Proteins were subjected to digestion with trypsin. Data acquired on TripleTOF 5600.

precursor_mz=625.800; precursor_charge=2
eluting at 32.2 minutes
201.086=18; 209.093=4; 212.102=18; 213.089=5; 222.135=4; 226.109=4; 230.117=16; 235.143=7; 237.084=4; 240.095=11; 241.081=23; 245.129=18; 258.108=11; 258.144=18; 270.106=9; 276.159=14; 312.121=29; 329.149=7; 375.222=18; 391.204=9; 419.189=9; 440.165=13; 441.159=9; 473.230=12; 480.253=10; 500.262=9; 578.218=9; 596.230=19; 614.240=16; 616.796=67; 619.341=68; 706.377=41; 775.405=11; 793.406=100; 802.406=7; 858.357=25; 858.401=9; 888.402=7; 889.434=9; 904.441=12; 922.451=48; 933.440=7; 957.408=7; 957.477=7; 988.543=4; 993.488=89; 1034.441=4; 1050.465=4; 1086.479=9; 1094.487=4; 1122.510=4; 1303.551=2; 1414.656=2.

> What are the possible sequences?
QEAESSPFVEK
Posterior probability: 0.99
Next best: -

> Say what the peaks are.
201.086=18 EA internal; 209.093=4 n/a; 212.102=18 n/a; 213.089=5 n/a; 222.135=4 n/a; 226.109=4 n/a; 230.117=16 a2; 235.143=7 n/a; 237.084=4 n/a; 240.095=11 b2-H2O; 241.081=23 b2-NH3; 245.129=18 PF internal; 258.108=11 b2; 258.144=18 y2-H2O; 270.106=9 n/a; 276.159=14 y2; 312.121=29 b3-NH3; 329.149=7 b3; 375.222=18 y3; 391.204=9 n/a; 419.189=9 SSPF internal; 440.165=13 n/a; 441.159=9 b4-NH3; 473.230=12 n/a; 480.253=10 n/a; 500.262=9 n/a; 578.218=9 n/a; 596.230=19 n/a; 614.240=16 b6-H2O; 616.796=67 parent-H2O^2; 619.341=68 y5; 706.377=41 y6; 775.405=11 y7-H2O; 793.406=100 y7; 802.406=7 n/a; 858.357=25 b8-H2O; 858.401=9 n/a; 888.402=7 n/a; 889.434=9 n/a; 904.441=12 y8-H2O; 922.451=48 y8; 933.440=7 n/a; 957.408=7 n/a; 957.477=7 n/a; 988.543=4 n/a; 993.488=89 y9; 1034.441=4 n/a; 1050.465=4 n/a; 1086.479=9 b10-H2O; 1094.487=4 n/a; 1122.510=4 y10; 1303.551=2 n/a; 1414.656=2 n/a.

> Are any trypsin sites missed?
None.

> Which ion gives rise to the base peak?
m/z 793.406 is y7: the last 7 residues (SSPFVEK), charge 1+.

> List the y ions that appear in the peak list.
y2, y3, y5, y6, y7, y8, y9 and y10.